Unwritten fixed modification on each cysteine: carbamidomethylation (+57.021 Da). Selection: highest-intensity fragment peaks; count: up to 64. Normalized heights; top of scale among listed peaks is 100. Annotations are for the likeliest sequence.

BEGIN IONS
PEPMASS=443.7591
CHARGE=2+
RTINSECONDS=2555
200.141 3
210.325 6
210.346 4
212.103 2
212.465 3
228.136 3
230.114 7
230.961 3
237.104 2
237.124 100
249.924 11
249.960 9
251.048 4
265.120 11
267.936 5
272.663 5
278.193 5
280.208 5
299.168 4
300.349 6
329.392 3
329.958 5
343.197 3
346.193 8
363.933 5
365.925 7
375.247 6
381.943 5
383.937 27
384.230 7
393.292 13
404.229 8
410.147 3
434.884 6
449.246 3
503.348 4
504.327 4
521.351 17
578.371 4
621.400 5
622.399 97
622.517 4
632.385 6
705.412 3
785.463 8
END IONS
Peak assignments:
280.208: y2 +VR(+6.02)
393.292: y3 +L
521.351: y4 +Q
622.399: y5 +T
785.463: y6 +Y
265.120: b2 +TY
504.327: y4-NH3
384.230: y6-H2O++
237.124: a2
212.103: internal TQ-H2O
230.114: internal TQ
343.197: internal TQL
Match: TYTQLVR(+6.02) [confident]
Mods: a heavy SILAC label on R7
Elemental formula: C33[13C]6H65N11O12
Precursor mass error: +2.4 ppm
Bonds covered: 5 of 6
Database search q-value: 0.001
Protein match: U5 small nuclear ribonucleoprotein 200 kDa helicase (SNRNP200, O75643)
Taxon: Homo sapiens
Order not shown by the fragments: V6-R7

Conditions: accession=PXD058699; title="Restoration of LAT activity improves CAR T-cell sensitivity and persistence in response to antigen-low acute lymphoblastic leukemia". The sample comes from Homo sapiens. Sample details: strain: Jurkat (CD22BBz CAR clone) co-incubated with NALM6; material: cells; time: 15 min co-incubation; extract: phosphopeptides (TiO2 and Fe-NTA enrichment); fraction: high pH fraction 11. The protease used was trypsin. Peptides were fragmented with HCD and the spectra were recorded on Q Exactive HF-X.